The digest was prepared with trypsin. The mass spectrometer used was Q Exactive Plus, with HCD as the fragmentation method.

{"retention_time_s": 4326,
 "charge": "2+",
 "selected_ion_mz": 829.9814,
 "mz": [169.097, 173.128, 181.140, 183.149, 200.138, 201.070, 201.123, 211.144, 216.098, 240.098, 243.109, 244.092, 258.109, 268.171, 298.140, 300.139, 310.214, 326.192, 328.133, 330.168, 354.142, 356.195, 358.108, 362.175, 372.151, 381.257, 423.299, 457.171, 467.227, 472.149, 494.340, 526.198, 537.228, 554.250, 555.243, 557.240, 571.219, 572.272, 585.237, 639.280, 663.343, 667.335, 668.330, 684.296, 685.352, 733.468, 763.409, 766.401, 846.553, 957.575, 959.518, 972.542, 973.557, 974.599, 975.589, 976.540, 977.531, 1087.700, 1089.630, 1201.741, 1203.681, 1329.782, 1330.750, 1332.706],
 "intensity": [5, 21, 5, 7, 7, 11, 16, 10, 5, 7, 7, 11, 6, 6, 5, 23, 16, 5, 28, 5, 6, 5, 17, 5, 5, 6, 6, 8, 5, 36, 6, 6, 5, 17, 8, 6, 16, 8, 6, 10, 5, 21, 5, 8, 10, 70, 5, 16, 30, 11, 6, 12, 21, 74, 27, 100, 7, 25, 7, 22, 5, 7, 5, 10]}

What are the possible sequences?
SLEQNIQLPAALLSR(+6.02)
ID confidence: secure, 99%

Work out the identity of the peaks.
974.599 y9; 733.468 y7; 846.553 y8; 1087.700 y10; 1201.741 y11; 667.335 b6-H2O; 173.128 a2; 554.250 b5-H2O; 201.123 b2; 957.575 y9-NH3; 685.352 b6; 211.144 int. LP; 555.243 b5-NH3; 572.272 b5; 183.149 int. LP-CO; 243.109 int. QN; 240.098 int. EQ-H2O; 1329.782 y12; 258.109 int. EQ; 268.171 y2; 381.257 y3; 494.340 y4; 354.142 int. EQN-H2O; 372.151 int. EQN; 356.195 int. QNI; 668.330 b6-NH3; 181.140 y1; 330.168 b3; 169.097 int. PA

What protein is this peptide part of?
DNA replication licensing factor MCM7 (MCM7, P33993), residues 500 to 514.

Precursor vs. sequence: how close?
Compared with the calculated m/z (829.9802), the error amounts to +1.4 ppm.